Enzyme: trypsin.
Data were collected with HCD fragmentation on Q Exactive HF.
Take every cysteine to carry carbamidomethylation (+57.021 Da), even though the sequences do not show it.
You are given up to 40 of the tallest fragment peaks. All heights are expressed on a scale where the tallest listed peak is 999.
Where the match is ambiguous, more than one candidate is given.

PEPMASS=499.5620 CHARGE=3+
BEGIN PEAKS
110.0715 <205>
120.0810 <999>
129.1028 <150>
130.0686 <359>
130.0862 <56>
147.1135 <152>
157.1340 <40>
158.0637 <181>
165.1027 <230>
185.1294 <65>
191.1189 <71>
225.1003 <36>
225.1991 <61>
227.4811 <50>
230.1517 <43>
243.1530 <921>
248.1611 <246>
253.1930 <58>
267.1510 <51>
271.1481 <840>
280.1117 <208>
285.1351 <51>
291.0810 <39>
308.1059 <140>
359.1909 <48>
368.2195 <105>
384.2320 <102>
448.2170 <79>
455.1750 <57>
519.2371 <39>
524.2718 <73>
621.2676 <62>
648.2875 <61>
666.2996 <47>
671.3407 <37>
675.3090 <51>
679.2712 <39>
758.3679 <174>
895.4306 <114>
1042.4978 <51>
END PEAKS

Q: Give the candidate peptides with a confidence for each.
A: FCFFHSFFETK [almost certain, 99%]

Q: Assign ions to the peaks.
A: 120.08 -> imm(F) | 248.16 -> y2 | 280.11 -> a2 | 110.07 -> imm(H) | 758.37 -> y6 | 147.11 -> y1 | 129.10 -> y1-H2O | 308.11 -> b2 | 895.43 -> y7 | 448.22 -> y7 2+ | 524.27 -> y4 | 455.18 -> b3 | 130.09 -> y1-NH3 | 285.14 -> internal FH | 1042.50 -> y8 | 675.31 -> y10 2+ | 359.19 -> y3-H2O | 666.30 -> y10-H2O 2+ | 230.15 -> y2-H2O | 519.24 -> internal FFHS | 671.34 -> y5 | 225.10 -> internal HS

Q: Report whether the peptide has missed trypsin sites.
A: It has none.

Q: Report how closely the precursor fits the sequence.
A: m/z (calc) = 499.5604; error = +3.1 ppm.